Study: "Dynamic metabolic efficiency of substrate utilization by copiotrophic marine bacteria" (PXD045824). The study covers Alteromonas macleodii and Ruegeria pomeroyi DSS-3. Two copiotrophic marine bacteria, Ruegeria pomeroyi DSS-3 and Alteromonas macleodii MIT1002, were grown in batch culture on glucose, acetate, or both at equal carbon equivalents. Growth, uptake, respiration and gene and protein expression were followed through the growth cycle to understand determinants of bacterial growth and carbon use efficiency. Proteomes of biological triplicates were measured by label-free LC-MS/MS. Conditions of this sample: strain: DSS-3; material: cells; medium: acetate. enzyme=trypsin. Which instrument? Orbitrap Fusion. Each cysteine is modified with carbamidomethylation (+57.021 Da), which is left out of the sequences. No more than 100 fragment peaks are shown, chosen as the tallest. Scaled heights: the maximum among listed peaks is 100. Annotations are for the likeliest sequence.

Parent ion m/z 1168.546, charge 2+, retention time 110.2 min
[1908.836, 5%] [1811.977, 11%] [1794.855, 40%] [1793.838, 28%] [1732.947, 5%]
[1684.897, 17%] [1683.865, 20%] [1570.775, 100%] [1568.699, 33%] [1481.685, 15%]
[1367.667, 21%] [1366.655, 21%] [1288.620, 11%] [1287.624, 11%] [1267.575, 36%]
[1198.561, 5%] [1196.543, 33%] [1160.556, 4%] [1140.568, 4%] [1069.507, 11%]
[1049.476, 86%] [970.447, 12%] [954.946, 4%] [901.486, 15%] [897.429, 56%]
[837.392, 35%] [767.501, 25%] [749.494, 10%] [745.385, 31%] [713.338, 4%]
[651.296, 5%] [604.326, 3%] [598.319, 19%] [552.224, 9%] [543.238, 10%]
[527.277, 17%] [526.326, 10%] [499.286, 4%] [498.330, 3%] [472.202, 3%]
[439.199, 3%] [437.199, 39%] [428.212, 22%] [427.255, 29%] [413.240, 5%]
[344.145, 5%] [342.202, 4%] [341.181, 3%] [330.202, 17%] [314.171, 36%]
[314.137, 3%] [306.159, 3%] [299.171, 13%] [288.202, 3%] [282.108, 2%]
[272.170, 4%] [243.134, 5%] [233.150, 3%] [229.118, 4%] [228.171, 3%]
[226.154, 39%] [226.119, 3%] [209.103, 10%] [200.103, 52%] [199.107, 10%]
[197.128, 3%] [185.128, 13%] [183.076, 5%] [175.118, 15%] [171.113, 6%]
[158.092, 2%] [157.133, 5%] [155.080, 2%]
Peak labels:
175.118 → y1
306.159 → y2
437.199 → y3
552.224 → y4
651.296 → y5
837.392 → y7
1049.476 → y9
1196.543 → y10
1267.575 → y11
1366.655 → y12
1481.685 → y13
1568.699 → y14
1793.838 → y16
897.429 → y16++
954.946 → y17++
200.103 → b2
299.171 → b3
428.212 → b4
543.238 → b5
970.447 → b9
1069.507 → b10
1140.568 → b11
1287.624 → b12
158.092 → y1-NH3
183.076 → b2-NH3
1367.667 → b13-NH3
171.113 → internal VA
226.154 → internal PK
229.118 → internal VE
314.171 → internal VVD
341.181 → internal DPK
344.145 → internal VED
472.202 → internal QVED
598.319 → internal PKSDVA
1288.620 → b12 isotope
1794.855 → y16 isotope
Suggested sequence: AQVEDPKSDVAFPDSVVDMMR
P(correct): 99%
Modifications: none
Formula: C99H158N26O35S2
Intensity explained: 64%
Cleavages seen: 16 of 20
Protein match: Pyruvate carboxylase (pyc, Q5LU87)
Measured neutral mass: 2335.077 Da
Residues whose order the peaks leave open: A1-Q2, P6-K7, P13-D14, S15-V16